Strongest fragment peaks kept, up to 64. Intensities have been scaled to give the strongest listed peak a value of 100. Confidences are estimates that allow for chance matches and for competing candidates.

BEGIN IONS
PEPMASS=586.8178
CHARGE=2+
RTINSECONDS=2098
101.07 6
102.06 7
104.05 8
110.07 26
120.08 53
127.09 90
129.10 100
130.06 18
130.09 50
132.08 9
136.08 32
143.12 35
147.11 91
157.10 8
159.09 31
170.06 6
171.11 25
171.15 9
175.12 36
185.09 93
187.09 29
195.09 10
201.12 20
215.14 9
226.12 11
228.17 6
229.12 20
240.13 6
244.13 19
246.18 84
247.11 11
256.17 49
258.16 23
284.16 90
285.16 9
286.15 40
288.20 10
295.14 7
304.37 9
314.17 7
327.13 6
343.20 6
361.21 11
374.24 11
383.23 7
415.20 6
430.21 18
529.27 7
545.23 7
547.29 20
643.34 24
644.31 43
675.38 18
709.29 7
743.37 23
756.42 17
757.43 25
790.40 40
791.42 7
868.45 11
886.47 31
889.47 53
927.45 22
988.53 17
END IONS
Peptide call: [Acetyl]-AAVVDKWDVK
Estimated confidence: 99%
PTMs: acetylation on the N-terminus
Chemical formula: C54H85N13O16
Theoretical neutral mass: 1171.6237 Da
Precursor error: -2.3 ppm
Bond coverage: 8 of 9
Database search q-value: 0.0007
Measured neutral mass: 1171.621 Da
Order not fixed by the main ion series: A1-A2
Labelled peaks:
y1	147.11
y2	246.18
y3	361.21
y4	547.29
y5	675.38
y6	790.40
y7	889.47
b2	185.09
b3	284.16
b4	383.23
b8	927.45
y1-H2O	129.10
y1-NH3	130.09
y2-H2O	228.17
y3-H2O	343.20
y4-H2O	529.27
a2	157.10
a3	256.17
int. AV-CO	143.12
int. AV	171.11
int. DK	244.13
int. VVD	314.17
int. DKW	430.21
imm. W	159.09

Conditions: The sample originates from Prorocentrum donghaiense. Sample details: material: cells (field phytoplankton); setting: coastal sea, dinoflagellate bloom area; extract: tryptic peptides, high-pH reversed-phase fraction. Proteolytic enzyme: trypsin. MS instrument: Q Exactive HF | fragmentation: HCD.